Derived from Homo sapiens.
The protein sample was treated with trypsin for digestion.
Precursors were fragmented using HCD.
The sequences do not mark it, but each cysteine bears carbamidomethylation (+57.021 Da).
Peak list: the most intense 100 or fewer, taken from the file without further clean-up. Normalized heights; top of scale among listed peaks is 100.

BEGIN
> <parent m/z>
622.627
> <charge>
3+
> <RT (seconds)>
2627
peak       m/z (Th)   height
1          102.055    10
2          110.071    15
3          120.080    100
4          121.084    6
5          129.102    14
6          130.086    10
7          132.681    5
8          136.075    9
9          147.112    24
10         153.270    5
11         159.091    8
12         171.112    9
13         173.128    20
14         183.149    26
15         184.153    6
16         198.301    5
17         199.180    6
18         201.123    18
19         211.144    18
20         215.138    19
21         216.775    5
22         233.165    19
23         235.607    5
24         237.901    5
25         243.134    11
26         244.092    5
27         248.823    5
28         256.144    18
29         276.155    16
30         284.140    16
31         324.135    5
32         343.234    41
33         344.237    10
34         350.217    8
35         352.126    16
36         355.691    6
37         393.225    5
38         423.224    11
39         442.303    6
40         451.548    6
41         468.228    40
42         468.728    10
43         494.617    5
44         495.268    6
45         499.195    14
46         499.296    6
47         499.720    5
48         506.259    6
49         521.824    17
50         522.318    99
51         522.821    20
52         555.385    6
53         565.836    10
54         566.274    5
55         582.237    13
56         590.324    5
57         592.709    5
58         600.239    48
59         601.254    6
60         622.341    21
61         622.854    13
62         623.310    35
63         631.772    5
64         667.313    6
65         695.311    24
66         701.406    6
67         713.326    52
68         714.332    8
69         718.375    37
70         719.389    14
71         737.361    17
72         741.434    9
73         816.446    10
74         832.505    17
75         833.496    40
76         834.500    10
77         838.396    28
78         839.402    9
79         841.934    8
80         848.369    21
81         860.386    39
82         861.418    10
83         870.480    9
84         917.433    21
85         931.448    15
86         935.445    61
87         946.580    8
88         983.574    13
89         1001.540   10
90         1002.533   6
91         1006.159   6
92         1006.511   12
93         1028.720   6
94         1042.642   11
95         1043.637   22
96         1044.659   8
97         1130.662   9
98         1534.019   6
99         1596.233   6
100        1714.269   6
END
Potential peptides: {"[+42.0106]-DGHFTLFAPTNEAFEK": "near certain"}
Explained intensity: 38%
Organism: Homo sapiens
Measured neutral mass: 1864.859 Da
Order not shown by the fragments: D1-H3, T10-A13
Fragment ions: 102.06: E immonium | 110.07: H immonium | 120.08: F immonium | 121.08: F immonium isotope | 129.10: y1-H2O | 130.09: y1-NH3 | 147.11: y1 | 276.16: y2 | 324.14: a3 | 352.13: b3 | 423.22: y3 | 468.23: y8++ | 468.73: y8++ isotope | 499.20: b4 | 582.24: b5-H2O | 600.24: b5 | 695.31: b6-H2O | 713.33: b6 | 714.33: b6 isotope | 838.40: y7 | 839.40: y7 isotope | 860.39: b7 | 917.43: y8-H2O | 935.45: y8